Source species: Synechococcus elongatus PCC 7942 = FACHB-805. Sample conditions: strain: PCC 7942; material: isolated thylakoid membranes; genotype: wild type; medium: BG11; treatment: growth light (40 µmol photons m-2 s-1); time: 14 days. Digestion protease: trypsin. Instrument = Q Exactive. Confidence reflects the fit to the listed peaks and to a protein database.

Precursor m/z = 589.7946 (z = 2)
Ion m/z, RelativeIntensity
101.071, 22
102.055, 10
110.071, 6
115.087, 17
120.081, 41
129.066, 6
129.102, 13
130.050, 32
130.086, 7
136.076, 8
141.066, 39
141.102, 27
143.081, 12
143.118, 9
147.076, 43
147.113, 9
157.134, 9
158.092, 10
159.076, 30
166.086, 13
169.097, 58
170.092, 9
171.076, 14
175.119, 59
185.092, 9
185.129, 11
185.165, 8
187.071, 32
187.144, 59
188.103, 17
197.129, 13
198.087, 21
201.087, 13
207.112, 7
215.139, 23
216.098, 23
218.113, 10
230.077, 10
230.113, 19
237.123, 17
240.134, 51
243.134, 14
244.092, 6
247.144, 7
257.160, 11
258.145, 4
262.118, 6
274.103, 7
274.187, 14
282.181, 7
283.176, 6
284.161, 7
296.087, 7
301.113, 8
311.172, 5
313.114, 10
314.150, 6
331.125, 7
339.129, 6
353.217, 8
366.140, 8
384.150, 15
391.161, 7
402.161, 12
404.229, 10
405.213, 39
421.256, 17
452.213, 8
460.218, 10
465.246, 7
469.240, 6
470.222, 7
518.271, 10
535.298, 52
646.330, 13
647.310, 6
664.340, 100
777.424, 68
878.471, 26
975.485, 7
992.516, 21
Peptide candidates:
- ADNTLENFVR (99%)
Formula: C50H79N15O18 | Error: +1.6 ppm | Share of listed intensity explained: 41% | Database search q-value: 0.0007 | Stretches of unproven order: A1-D2
Annotated peaks:
664.34	y(5)
777.42	y(6)
175.12	y(1)
535.30	y(4)
120.08	imm(F)
187.07	b(2)
159.08	a(2)
878.47	y(7)
992.52	y(8)
421.26	y(3)
384.15	b(4)-H2O
274.19	y(2)
646.33	y(5)-H2O
402.16	b(4)
257.16	y(2)-NH3
518.27	y(4)-NH3
404.23	y(3)-NH3
102.06	imm(E)
158.09	y(1)-NH3
313.11	internal-DNT-H2O
301.11	b(3)
331.13	internal-DNT
975.49	y(8)-NH3
391.16	internal-ENF
647.31	y(5)-NH3